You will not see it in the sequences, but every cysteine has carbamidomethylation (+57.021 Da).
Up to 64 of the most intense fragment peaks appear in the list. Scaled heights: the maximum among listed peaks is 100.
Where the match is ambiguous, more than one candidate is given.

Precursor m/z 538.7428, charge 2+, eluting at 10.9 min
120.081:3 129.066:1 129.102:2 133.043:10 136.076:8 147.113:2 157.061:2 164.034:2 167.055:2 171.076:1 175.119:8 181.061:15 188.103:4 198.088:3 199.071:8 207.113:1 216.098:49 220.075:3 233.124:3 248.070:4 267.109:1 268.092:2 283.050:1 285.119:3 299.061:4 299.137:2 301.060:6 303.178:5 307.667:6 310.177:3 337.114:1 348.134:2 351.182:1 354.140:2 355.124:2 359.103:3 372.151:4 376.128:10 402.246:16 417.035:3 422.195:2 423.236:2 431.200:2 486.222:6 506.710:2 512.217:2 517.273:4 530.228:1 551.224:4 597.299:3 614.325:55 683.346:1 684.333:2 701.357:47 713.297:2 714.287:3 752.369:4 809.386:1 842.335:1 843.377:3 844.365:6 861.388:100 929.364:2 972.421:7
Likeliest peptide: SQCSPDVQR
Probability correct: 0.99
Modifications: only the fixed ones
Theoretical neutral mass: 1075.4717 Da
Explained intensity: 79%
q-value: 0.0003
Protein match: Catalase (CAT, F7D854)
Protein positions: 459-467
Species: Equus caballus
Stretches of unproven order: S1-Q2
Peak annotations: y1 = 175.119, y2 = 303.178, y3 = 402.246, y4 = 517.273, y5 = 614.325, y5++ = 307.667, y6 = 701.357, y6++ = 351.182, y7 = 861.388, y7++ = 431.200, b2 = 216.098, b3 = 376.128, y5-NH3 = 597.299, y6-H2O = 683.346, y6-NH3 = 684.333, y7-H2O = 843.377, y7-NH3 = 844.365, y7-H2O++ = 422.195, y8-NH3 = 972.421, y8-H2O++ = 486.222, b2-H2O = 198.088, b2-NH3 = 199.071, b3-NH3 = 359.103, a2 = 188.103, a3 = 348.134, prec-NH3++ = 530.228, internal-CS-CO = 220.075, internal-CS = 248.070, imm(C(cam)) = 133.043

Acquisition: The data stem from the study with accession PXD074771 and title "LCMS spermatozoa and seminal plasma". Sample source (organism): Equus caballus. Paired proteomic comparison of seminal plasma and spermatozoa fractions obtained from the same ejaculates of adult stallions. The aim is to compare abundance-based functional specialization between the two semen compartments. Conditions of this sample: material: seminal plasma. The sample was digested using trypsin. Fragmentation by HCD; spectra measured on Q Exactive HF.